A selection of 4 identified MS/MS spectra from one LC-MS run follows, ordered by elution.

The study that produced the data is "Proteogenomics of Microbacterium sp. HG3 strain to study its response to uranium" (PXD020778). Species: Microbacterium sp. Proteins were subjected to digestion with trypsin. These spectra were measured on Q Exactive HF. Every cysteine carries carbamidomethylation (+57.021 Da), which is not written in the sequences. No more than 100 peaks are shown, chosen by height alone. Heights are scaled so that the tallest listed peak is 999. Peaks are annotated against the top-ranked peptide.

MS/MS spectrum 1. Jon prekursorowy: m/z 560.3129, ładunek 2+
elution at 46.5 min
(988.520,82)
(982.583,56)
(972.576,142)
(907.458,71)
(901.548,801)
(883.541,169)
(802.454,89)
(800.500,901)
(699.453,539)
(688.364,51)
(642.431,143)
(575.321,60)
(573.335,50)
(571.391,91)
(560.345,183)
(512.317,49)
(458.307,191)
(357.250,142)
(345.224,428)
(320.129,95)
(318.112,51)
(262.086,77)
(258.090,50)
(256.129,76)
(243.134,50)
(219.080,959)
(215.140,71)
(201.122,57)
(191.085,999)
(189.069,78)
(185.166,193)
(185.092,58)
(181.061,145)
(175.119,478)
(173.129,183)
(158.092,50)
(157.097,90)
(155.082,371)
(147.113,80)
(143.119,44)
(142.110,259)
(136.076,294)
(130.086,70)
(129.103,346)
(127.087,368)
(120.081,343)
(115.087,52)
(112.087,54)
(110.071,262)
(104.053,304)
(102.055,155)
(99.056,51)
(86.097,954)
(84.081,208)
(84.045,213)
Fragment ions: y1 +R = 175.119, y3 +GL = 345.224, y4 +I = 458.307, y5 +L = 571.391, y6 +A = 642.431, y7 +G = 699.453, y8 +T = 800.500, y9 +T = 901.548, y10 +A = 972.576, b2 +M(+15.99)A = 219.080, b3 +T = 320.129, y1-NH3 = 158.092, y9-H2O = 883.541, b2-CH4SO = 155.082, b3-CH4SO = 256.129, a2 = 191.085, immonium L/I = 86.097, immonium M = 104.053, immonium R-NH3 = 112.087
Top hit: M(+15.99)ATTGALIGLR (near certain)
Modifications: oxidation on M1; Chemical formula: C47H86N14O15S

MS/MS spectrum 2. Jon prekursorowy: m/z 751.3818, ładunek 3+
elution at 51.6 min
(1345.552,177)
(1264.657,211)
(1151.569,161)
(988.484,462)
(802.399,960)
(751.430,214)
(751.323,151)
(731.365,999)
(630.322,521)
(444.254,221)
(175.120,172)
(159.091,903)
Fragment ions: y1 +R = 175.120, y4 +TPA = 444.254, y6 +GE = 630.322, y7 +T = 731.365, y8 +A = 802.399, y9 +W = 988.484, b10 = 1151.569, b11 +L = 1264.657, immonium W = 159.091
Top hit: IKTDQHLAEDLWATGETPAR (very likely)
Modifications: none; Chemical formula: C98H154N28O33

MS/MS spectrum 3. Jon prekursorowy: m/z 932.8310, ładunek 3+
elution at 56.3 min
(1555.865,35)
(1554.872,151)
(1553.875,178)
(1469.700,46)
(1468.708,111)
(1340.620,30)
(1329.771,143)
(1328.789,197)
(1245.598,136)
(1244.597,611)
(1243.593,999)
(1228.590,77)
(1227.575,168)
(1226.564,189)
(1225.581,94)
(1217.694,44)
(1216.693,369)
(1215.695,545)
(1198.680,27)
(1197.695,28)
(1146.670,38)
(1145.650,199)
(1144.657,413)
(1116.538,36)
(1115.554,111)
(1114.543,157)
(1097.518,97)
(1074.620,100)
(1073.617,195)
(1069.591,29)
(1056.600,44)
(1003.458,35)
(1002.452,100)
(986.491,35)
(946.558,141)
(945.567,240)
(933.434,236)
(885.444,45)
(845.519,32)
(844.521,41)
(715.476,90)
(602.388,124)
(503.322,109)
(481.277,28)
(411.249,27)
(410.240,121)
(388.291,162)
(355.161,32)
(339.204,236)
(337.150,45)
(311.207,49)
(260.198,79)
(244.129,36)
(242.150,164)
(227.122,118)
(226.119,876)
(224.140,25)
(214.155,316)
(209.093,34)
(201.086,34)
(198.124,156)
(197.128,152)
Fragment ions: y2 +LK = 260.198, y3 +K = 388.291, y4 +D = 503.322, y5 +V = 602.388, y6 +I = 715.476, y7 +E = 844.521, y8 +T = 945.567, y9 +Q = 1073.617, y10 +A = 1144.657, y11 +A = 1215.695, y12 +I = 1328.789, y14 +PQ = 1553.875, b2 +QI = 242.150, b8 = 885.444, b9 +T = 986.491, b11 +GA = 1114.543, b12 +E = 1243.593, b13 +P = 1340.620, b14 +Q = 1468.708, y9-NH3 = 1056.600, y11-H2O = 1197.695, y11-NH3 = 1198.680, b2-H2O = 224.140, b11-NH3 = 1097.518, b12-H2O = 1225.581, b12-NH3 = 1226.564, a2 = 214.155, int(PQ-CO) = 198.124, int(AE) = 201.086, int(PQ) = 226.119, int(DK) = 244.129, int(EPQ-H2O) = 337.150, int(PQI) = 339.204, int(EPQ) = 355.161, int(PQIA) = 410.240, int(PQIAA) = 481.277, int(PQ)+i = 227.122, y7+i = 845.519, y9+i = 1074.620, b11+i = 1115.554, y11+i = 1216.693, y11+2i = 1217.694, b12-NH3+i = 1227.575, b12+i = 1244.597, b12+2i = 1245.598, b14+i = 1469.700, y14+i = 1554.872, y14+2i = 1555.865
Top hit: QISAEREATGAEPQIAAQTEIVDKLK (near certain)
Modifications: none; Chemical formula: C119H202N34O43

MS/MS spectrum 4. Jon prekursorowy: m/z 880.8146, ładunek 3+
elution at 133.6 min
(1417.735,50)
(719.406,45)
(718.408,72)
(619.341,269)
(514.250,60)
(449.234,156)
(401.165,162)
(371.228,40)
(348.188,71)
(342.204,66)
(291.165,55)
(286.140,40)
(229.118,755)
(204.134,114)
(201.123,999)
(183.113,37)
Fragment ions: y2 +GK = 204.134, y3 +S = 291.165, y4 +G = 348.188, y5 +T = 449.234, y7 +GL = 619.341, y8 +V = 718.408, y15 = 1417.735, b2 +DL = 229.118, b3 +L = 342.204, b5 +DG = 514.250, a2 = 201.123, int(LDG) = 286.140, int(VGLT) = 371.228, int(DGID) = 401.165, y8+i = 719.406
Top hit: DLLDGIDLVLRPGETMALVGLTGSGK (very likely)
Modifications: none; Chemical formula: C115H198N30O38S